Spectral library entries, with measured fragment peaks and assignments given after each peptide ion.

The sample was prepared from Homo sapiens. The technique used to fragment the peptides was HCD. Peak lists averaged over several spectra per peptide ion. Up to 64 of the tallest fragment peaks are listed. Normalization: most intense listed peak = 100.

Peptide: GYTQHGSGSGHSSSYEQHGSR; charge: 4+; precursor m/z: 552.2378
136.076[57] "imm. Y"
167.093[4] "internal HG-CO"
175.071[6] "internal SS"
175.119[20] "y1"
193.097[100] "a2"
195.088[19] "internal HG"
221.091[21] "b2"
223.107[7]
228.619[30] "y4(2+)"
230.113[12] "internal TQ"
244.092[5]
249.098[14]
258.156[9]
262.151[9] "y2"
283.642[15] "y5-H2O(2+)"
284.135[23] "y5-NH3(2+)"
296.633[6]
304.129[8] "b3-H2O"
310.630[8]
319.172[78] "y3"
321.155[5]
322.143[6] "b3"
323.156[10]
354.145[6]
367.172[4] "internal TQH"
425.521[9] "y11(3+)"
432.179[5]
438.701[5] "y7(2+)"
456.232[61] "y4"
467.698[6]
482.217[9] "y8(2+)"
483.195[16]
487.225[10]
488.229[46]
521.227[13]
525.733[12] "y9(2+)"
534.892[6]
535.226[7] "b11(2+)"
538.229[4]
540.565[12] "y16(3+)"
547.733[6] "prec-H2O(4+)"
547.984[7] "prec-NH3(4+)"
567.264[11] "y5-NH3"
569.249[31] "y10(2+)"
570.240[6]
580.247[10]
584.289[29] "y5"
586.250[25] "y17(3+)"
617.262[5]
623.261[7]
637.775[5] "y11(2+)"
656.765[8] "b14-H2O(2+)"
657.271[10] "b14-H2O(2+)+i"
713.331[25] "y6"
738.308[6] "y14(2+)"
801.333[6] "y16-H2O(2+)"
810.340[17] "y16(2+)"
811.828[6] "b16(2+)"
876.386[21] "y7"
878.868[6] "y17(2+)"
932.383[6] "b10"
963.424[11] "y8"
1050.456[15] "y9"
1137.491[18] "y10"
Confidence in the match: very high, 99%

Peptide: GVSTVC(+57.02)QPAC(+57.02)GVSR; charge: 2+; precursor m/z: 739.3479
129.102[16] "a2"
133.043[13] "imm. C(cam)"
157.097[14] "b2"
171.076[6]
173.128[3]
175.119[12] "y1"
178.064[12]
226.118[5] "b3-H2O"
244.129[3] "b3"
256.165[3]
260.106[4] "internal VC(+57.02)"
262.151[8] "y2"
270.145[7]
289.097[16] "internal C(+57.02)Q"
309.156[18]
327.167[21] "b4-H2O"
345.177[5] "b4"
386.150[3] "internal C(+57.02)QP"
399.117[9]
408.225[5]
411.117[25]
416.251[4]
418.241[8] "y4"
423.117[9]
426.235[8] "b5-H2O"
452.147[4]
483.149[17]
492.177[5]
495.150[14]
503.668[4]
533.168[5]
533.683[4]
537.199[11]
542.689[26]
555.697[10]
567.182[4]
578.272[7] "y5"
649.307[5] "y6"
665.258[5]
683.268[7]
693.277[3]
701.273[4]
707.273[5]
716.279[7]
722.283[4]
722.782[5]
725.284[6]
729.339[5] "y7-NH3"
731.284[6]
746.362[100] "y7"
856.410[3] "y8-H2O"
857.397[8] "y8-NH3"
874.421[25] "y8"
986.384[3]
993.424[6]
1017.429[7] "y9-NH3"
1034.452[74] "y9"
1046.424[3]
1133.521[16] "y10"
1189.548[9]
1234.567[4] "y11"
1235.570[5] "y11+i"
1321.600[6] "y12"
1322.605[6] "y12+i"
Confidence in the match: very high, 99%

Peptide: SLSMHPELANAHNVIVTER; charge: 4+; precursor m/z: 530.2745
120.081[10]
128.107[4]
129.102[8]
136.075[2]
143.081[3]
143.118[9]
173.129[100] "a2"
175.119[19] "y1"
187.144[59]
197.128[3]
199.107[5] "internal PE-CO"
201.123[13] "b2"
215.139[23]
227.103[11] "internal PE"
338.129[16] "internal SMH-H2O"
340.187[4] "internal PEL"
356.139[18] "internal SMH"
390.209[5]
405.210[7] "y3"
484.269[3] "y8(2+)"
504.279[19] "y4"
505.236[4]
601.773[2]
617.362[21] "y5"
618.318[15]
668.872[4] "y12(2+)"
716.431[13] "y6"
733.349[30]
773.401[3] "y14-NH3(2+)"
781.917[18] "y14(2+)"
830.472[28] "y7"
846.432[41]
847.413[15]
951.435[4]
967.533[11] "y8"
1038.574[2] "y9"
1152.610[6] "y10"
1223.651[4] "y11"
Confidence in the match: very high, 99%

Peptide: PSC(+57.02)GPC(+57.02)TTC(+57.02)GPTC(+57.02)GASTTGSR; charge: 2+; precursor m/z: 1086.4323
133.042[21] "imm. C(cam)"
175.116[34] "y1"
175.124[19]
178.240[9]
185.090[9] "b2"
258.088[9] "internal PC(+57.02)"
315.107[16] "internal C(+57.02)GP"
319.165[30]
319.186[19]
327.105[35]
327.126[18]
345.115[19]
345.137[11]
402.134[20]
402.163[12]
420.205[14]
420.240[12]
499.189[10]
521.246[15]
521.267[18] "y5"
521.294[13]
608.272[31]
608.300[34] "y6"
608.334[25]
659.197[14]
659.227[14] "b6"
659.264[10]
679.308[10]
679.337[11] "y7"
736.320[33]
736.359[36] "y8"
736.405[27]
843.312[11] "b8-H2O"
885.816[17]
885.864[30] "y17(2+)"
885.920[12]
886.315[22]
886.426[18]
896.334[18]
896.388[32] "y9"
896.448[16]
914.325[10]
914.374[18] "y18(2+)"
994.331[10]
994.385[13] "y19(2+)"
997.437[8] "y10"
1069.494[13]
1077.430[17] "prec-H2O(2+)"
1077.859[13]
1094.419[28]
1094.489[51] "y11"
1094.573[24]
1151.436[48]
1151.511[100] "y12"
1151.600[42]
1311.449[27]
1311.541[77] "y13"
1311.649[25]
1412.487[19]
1412.589[59] "y14"
1412.710[16]
1513.639[33] "y15"
1770.724[14] "y17"
1827.743[12] "y18"
Confidence in the match: very high, 99%

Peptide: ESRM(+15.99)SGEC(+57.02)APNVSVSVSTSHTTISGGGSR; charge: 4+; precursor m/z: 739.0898
204.087[86]
212.103[18]
233.165[100]
235.074[10]
240.098[22]
248.160[37]
258.110[6]
261.159[51]
311.171[11] "internal PNV"
354.139[6]
376.219[15]
390.200[9]
454.228[13]
471.256[6]
489.267[22]
490.196[8]
520.246[35] "y6"
535.285[7]
570.324[6]
581.275[7]
588.341[17]
610.257[7]
624.300[20] "y13(2+)"
633.333[14] "y7"
637.304[18]
673.836[6] "y14(2+)"
674.342[7] "y14(2+)+i"
707.854[7]
708.341[23] "y15-H2O(2+)"
709.335[7]
716.398[8]
717.353[44] "y15(2+)"
729.852[7]
734.376[34] "y8"
765.357[23]
766.883[17] "y16(2+)"
801.391[6] "y17-H2O(2+)"
810.402[33] "y17(2+)"
830.444[35]
831.437[10]
835.425[37] "y9"
865.063[15]
883.391[16]
911.076[18]
917.413[10]
941.479[14]
958.505[26]
965.482[49] "y20(2+)"
965.985[66] "y20(2+)+i"
972.485[23] "y10"
974.509[9]
1000.990[8] "y21(2+)"
1001.493[19]
1008.510[8]
1052.503[10]
1059.506[18] "y11"
1069.532[20]
1086.553[23]
1160.567[15] "y12"
1197.586[12]
1198.583[17]
1215.596[36]
1247.594[31] "y13"
1433.701[21] "y15"
Confidence in the match: very high, 99%

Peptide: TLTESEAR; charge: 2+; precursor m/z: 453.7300
101.071[5]
102.055[2] "imm. E"
110.071[1]
112.087[2] "imm. R-NH3"
115.086[2]
116.016[1]
120.080[6]
129.102[3]
130.086[3]
133.043[7]
142.122[2]
143.118[4]
157.097[2]
158.092[2] "y1-NH3"
169.133[1]
175.107[2]
175.119[11] "y1"
178.064[2]
185.092[1]
187.144[88] "a2"
203.102[5] "internal TE-CO"
215.139[16] "b2"
229.129[2] "y2-NH3"
231.097[4] "internal TE"
232.111[3]
233.164[5]
246.156[14] "y2"
261.157[1]
300.115[1]
316.186[1] "b3"
335.149[1]
337.659[2] "y6-H2O(2+)"
375.198[2] "y3"
394.201[3] "y7-H2O(2+)"
414.198[1]
444.724[4] "prec-H2O(2+)"
462.230[23] "y4"
499.717[2]
573.262[2] "y5-H2O"
579.732[6]
591.273[18] "y5"
628.305[2]
630.256[3]
646.314[7]
647.295[5]
648.295[6]
674.309[3] "y6-H2O"
675.301[2] "y6-H2O+i"
679.264[2]
692.320[100] "y6"
702.304[5]
707.295[3]
746.360[1]
759.398[3]
805.404[3] "y7"
Confidence in the match: very high, 99%